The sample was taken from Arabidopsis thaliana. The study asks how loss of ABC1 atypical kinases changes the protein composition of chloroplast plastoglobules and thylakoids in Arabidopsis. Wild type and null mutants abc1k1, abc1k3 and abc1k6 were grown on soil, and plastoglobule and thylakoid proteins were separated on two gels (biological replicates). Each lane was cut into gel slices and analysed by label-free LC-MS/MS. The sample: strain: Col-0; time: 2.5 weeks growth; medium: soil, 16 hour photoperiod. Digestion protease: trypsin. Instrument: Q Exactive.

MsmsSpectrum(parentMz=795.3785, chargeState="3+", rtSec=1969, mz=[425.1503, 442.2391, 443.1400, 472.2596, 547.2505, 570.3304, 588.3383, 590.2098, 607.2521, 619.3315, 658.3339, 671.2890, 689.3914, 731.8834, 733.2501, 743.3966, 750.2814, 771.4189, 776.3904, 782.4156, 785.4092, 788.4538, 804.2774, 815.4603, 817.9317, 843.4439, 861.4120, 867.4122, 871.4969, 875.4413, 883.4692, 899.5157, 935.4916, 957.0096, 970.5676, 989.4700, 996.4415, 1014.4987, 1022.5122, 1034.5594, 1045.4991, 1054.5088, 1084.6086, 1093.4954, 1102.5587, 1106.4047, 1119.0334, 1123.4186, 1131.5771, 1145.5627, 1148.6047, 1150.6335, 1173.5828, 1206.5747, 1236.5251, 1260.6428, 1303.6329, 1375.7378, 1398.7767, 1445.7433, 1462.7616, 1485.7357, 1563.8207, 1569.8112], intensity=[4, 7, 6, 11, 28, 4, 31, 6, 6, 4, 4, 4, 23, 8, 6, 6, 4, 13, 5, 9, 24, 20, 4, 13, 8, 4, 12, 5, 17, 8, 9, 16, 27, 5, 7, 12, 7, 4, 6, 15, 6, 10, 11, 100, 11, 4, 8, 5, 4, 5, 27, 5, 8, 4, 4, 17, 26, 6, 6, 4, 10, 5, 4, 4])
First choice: FED[-18.0106]NFDATSNLNVM[+15.9949]VTPTDKK (80%); or FEDNFD[-18.0106]ATSNLNVM[+15.9949]VTPTDKK (5%)
Taxon: Arabidopsis thaliana
Fragment matches (top candidate):
570.3304 → y5-H2O
588.3383 → y5
689.3914 → y6
731.8834 → y13^2
733.2501 → b6-NH3
750.2814 → b6
771.4189 → y7-NH3
782.4156 → y14^2
788.4538 → y7
804.2774 → b7-NH3
817.9317 → y15^2
843.4439 → y16-CH4SO^2
871.4969 → y8-CH4SO
875.4413 → y16^2
935.4916 → y8
970.5676 → y9-CH4SO
1022.5122 → y19-CH4SO^2
1034.5594 → y9
1045.4991 → y19-H2O^2
1054.5088 → y19^2
1084.6086 → y10-CH4SO
1106.4047 → b10-NH3
1119.0334 → y20^2
1123.4186 → b10
1131.5771 → y10-NH3
1148.6047 → y10
1236.5251 → b11
1375.7378 → y12
1398.7767 → y13-CH4SO
1445.7433 → y13-NH3
1462.7616 → y13
1563.8207 → y14